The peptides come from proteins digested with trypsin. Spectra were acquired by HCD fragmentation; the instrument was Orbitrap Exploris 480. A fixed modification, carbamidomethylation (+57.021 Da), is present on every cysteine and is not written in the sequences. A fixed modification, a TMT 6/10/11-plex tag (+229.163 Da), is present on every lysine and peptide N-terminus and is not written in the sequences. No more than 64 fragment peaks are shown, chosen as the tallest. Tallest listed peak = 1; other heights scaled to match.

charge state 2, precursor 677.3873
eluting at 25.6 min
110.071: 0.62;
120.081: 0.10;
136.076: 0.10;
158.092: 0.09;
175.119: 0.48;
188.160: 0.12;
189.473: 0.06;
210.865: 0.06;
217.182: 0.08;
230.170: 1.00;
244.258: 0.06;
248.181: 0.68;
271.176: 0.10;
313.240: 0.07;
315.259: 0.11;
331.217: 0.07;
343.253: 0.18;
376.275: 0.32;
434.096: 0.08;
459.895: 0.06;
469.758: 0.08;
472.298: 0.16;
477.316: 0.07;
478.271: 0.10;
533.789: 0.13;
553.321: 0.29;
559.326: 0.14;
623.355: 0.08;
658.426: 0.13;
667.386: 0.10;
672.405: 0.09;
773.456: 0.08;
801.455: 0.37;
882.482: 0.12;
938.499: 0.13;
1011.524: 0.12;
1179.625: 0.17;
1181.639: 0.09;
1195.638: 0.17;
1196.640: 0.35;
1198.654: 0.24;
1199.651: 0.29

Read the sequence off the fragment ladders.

The uncharged mass of the precursor at m/z 677.3873 (2+) is 1352.760 Da.

y series, read from the C-terminus, beginning at water plus a proton (19.018):
y1 175.119: +156.101 = R
y(n) 553.321: +378.202 = a gap of unknown composition
y(n) 882.482: +329.161 = a gap of unknown composition
y(n) 1011.524: +129.042 = E
From the last y ion to the whole peptide (MH+): 342.24 = L/I with the terminal +229.16

b series | from N-terminus | start H+ (1.007):
b1 343.253: +342.246 = L/I with the terminal +229.16
b2 472.298: +129.045 = E
b3 559.326: +87.028 = S
b4 672.405: +113.079 = L/I
b5 801.455: +129.050 = E
b6 938.499: +137.044 = H
Going from the last b ion to the whole peptide (MH+ minus water): 397.26 = a gap of unknown composition

Given the precursor mass, the b ion at 938.499 and the y ion at 175.119 break bonds that are 241.16 apart: perhaps L/I + Q (order unknown)

These singly charged ions give only part of the sequence: LESLEH<gap 241.16>R. L = Leu or Ile.

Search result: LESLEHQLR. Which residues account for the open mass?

The gap of 241.16 is QL, calculated 241.143.
Calculated mass 1352.762 Da; observed 1352.760 Da.

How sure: 0.99
What each peak is: imm. H (110.071); y1-17 (158.092); y1 (175.119); tag ion (230.170); y2-17 (271.176); a1 (315.259); b1 (343.253); b6^2+ (469.758); b2 (472.298); b7^2+ (533.789); y4 (553.321); b3 (559.326); b4 (672.405); a5 (773.456); b5 (801.455); y7 (882.482); b6 (938.499); y8 (1011.524)